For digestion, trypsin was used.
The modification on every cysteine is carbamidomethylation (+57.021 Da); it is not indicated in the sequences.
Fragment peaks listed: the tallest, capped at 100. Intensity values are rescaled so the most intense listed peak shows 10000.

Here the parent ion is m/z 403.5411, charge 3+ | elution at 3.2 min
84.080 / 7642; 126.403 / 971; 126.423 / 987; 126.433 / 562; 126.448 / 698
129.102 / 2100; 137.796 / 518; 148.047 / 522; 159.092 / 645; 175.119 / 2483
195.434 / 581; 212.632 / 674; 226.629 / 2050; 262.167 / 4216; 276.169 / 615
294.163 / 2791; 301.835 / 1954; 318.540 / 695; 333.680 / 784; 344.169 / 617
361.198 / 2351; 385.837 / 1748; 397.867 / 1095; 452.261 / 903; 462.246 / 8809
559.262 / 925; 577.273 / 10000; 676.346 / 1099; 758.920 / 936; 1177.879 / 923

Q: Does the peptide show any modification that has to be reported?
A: Yes, namely oxidation on M4.

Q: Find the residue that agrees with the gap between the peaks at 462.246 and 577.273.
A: gap=115.027; residue=aspartate (D); residue mass=115.027

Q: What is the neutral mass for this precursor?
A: 1207.601 Da, where the mass equals 3 times (m/z − 1.00728).

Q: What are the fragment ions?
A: 577.273 is y4; 462.246 is y3; 84.080 is Imm-K-NH3; 175.119 is y1; 361.198 is y2; 129.102 is b2 2+; 676.346 is y5; 397.867 is p-NH3 3+; 559.262 is y4-H2O; 159.092 is Imm-W; 344.169 is y2-NH3

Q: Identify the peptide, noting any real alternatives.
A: {"KKEM(ox)VDTWR": "confident"}

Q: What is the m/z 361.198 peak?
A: m/z 361.198 corresponds to y2, i.e. the last 2 residues (WR), charge 1+.

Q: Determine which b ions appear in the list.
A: b2.

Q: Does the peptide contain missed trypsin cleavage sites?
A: missed=2; after K1 and K2.